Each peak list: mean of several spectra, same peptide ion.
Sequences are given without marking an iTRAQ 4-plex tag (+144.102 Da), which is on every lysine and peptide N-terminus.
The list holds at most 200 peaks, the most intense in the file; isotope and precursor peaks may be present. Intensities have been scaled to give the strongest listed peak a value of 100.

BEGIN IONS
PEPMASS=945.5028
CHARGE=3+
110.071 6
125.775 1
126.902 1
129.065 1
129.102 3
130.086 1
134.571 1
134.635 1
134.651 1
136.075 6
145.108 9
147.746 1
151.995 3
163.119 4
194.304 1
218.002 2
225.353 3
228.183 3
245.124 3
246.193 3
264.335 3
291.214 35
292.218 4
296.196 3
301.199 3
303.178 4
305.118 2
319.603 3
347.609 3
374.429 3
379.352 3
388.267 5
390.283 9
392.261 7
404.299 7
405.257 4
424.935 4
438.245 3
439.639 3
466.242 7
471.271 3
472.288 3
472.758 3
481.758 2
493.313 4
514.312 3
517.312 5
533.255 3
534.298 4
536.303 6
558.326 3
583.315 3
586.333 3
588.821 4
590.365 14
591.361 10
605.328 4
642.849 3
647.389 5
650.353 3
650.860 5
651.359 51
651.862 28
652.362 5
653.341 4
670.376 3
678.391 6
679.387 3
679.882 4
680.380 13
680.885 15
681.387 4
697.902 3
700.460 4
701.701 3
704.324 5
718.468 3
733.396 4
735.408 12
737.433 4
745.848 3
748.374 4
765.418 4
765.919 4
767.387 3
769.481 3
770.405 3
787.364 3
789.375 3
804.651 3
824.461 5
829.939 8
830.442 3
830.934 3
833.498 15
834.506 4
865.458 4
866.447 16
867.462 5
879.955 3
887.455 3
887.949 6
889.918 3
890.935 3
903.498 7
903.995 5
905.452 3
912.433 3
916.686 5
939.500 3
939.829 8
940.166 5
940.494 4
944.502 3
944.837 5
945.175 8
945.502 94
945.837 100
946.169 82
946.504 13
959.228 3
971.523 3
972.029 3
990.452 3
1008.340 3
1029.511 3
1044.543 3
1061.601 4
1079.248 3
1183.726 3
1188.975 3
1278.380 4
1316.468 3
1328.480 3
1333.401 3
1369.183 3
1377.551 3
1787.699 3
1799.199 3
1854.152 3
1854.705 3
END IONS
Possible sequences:
1) LTSKDLDDELDKYMGSSNVK [99%]
Modified residues: only the fixed ones
Elemental formula: C111[13C]12H204N28[15N]4O41S
Matched intensity: 62%
Matched peaks: y_1 291.214, y_2 390.283, y_4 591.361, y_5 678.391, y_6 735.408, y_7 866.447, y_8 1029.511, y_9^2+ 651.359, y_11^2+ 765.418, y_12^2+ 829.939, y_13^2+ 887.455, b_4 718.468, b_5 833.498, b_7 1061.601, b_8^2+ 588.821, b_9^2+ 653.341, b_11^2+ 767.387, b_12^2+ 903.498, y_9-NH3^2+ 642.849, b_4-H2O 700.460, p-H2O^3+ 939.500, p-NH3^3+ 939.829, p^3+ 945.502, immonium Y 136.075, tag ion 145.108, y_1 isotope 292.218, y_9^2+ isotope 651.862, y_9^2+ 2nd isotope 652.362, y_5 isotope 679.387, y_11^2+ isotope 765.919, y_12^2+ isotope 830.442, y_12^2+ 2nd isotope 830.934, b_5 isotope 834.506, y_7 isotope 867.462, y_13^2+ isotope 887.949, b_12^2+ isotope 903.995, p-NH3^3+ isotope 940.166, p-NH3^3+ 2nd isotope 940.494, p^3+ isotope 945.837, p^3+ 2nd isotope 946.169, p^3+ 3rd isotope 946.504

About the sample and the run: The sample material stems from Plasmodium falciparum. Fragmentation was carried out by HCD.